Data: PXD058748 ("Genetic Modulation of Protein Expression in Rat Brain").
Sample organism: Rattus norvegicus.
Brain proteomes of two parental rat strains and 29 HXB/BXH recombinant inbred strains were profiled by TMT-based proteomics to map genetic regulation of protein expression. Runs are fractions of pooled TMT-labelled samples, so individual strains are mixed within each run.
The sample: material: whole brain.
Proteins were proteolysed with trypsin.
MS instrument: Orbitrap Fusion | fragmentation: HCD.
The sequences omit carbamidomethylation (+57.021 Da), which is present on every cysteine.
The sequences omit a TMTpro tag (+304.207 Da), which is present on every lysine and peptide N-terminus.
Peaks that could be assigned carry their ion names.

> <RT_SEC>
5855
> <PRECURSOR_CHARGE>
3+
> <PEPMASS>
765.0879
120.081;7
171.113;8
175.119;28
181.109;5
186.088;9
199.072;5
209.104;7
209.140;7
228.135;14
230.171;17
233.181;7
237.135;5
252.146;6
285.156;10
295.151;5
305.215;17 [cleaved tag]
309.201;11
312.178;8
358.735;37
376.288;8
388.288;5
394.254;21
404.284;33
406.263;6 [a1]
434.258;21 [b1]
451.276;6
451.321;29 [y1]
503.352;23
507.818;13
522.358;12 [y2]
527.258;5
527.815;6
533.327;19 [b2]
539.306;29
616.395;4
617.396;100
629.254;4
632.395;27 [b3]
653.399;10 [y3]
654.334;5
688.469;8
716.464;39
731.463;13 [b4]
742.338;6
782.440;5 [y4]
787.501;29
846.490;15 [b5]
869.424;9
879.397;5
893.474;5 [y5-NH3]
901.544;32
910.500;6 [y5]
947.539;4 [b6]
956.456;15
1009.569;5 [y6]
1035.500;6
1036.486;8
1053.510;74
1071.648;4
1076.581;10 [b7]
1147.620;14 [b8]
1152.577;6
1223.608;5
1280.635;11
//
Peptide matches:
#1 EVVVDTEAHVQEMAK: very strong, 99%
Elemental formula: C87[13C]14H167N21[15N]4O32S
Calculated monoisotopic mass: 2292.2281 Da
Precursor mass error: +6.0 ppm
Bonds covered: 14 of 14
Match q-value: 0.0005
Source protein: Family with sequence similarity 185, member A (Fam185a, A0A8I6A565)
Residues: 317-331
Measured neutral mass: 2292.242 Da
Order not fixed by the main ion series: none